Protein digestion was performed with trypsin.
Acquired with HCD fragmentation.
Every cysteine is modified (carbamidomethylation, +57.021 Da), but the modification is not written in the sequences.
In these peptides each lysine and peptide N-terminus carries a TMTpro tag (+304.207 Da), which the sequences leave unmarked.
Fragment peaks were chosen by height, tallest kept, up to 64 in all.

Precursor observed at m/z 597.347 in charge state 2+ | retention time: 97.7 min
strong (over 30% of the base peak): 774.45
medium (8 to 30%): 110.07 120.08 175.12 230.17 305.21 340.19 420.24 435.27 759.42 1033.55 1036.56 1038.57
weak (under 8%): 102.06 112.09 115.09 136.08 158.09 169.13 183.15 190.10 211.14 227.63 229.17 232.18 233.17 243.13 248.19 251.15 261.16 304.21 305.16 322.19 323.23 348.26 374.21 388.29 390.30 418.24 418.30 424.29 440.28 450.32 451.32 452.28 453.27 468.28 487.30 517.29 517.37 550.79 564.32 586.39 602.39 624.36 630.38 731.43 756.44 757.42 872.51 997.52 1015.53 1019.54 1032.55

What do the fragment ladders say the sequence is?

The 2+ precursor at m/z 597.347 corresponds to a neutral mass of 1192.679 Da.

y-ion ladder, read starting at the C-terminus, from H2O plus a proton (19.018):
y1 175.12: +156.10 = R
y2 322.19: +147.07 = F
y3 435.27: +113.08 = L/I
y4 564.32: +129.05 = E
y6 774.45: +210.13 = a gap, perhaps L/I + P
Remainder from the last y ion to MH+: 419.24 = D with the terminal +304.21

b ladder, read from the N-terminal end, beginning with a proton (1.007):
b1 420.24: +419.23 = D with the terminal +304.21
b2 517.29: +97.05 = P
b3 630.38: +113.09 = L/I
b4 759.42: +129.04 = E
b5 872.51: +113.09 = L/I
Interval from the last b ion to the full peptide (MH+ less H2O): 303.17 = a gap, perhaps F + R

Answer: the peptide is DPLELFR, with calculated mass 1192.678 Da. The ladders do not distinguish L from I.

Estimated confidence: almost certain, 99%
Marked peaks: 102.06 = imm E, 112.09 = imm R-NH3, 120.08 = imm F, 158.09 = y1-NH3+, 175.12 = y1+, 183.15 = int PL-CO, 211.14 = int PL, 233.17 = int LF-CO, 243.13 = int LE, 261.16 = int LF, 305.16 = y2-NH3+, 305.21 = whole tag, 322.19 = y2+, 340.19 = int PLE, 418.24 = y3-NH3+, 420.24 = b1+, 435.27 = y3+, 453.27 = int PLEL, 517.29 = b2+, 564.32 = y4+, 602.39 = a3+, 630.38 = b3+, 731.43 = a4+, 756.44 = y6-H2O+, 757.42 = y6-NH3+, 759.42 = b4+, 774.45 = y6+, 872.51 = b5+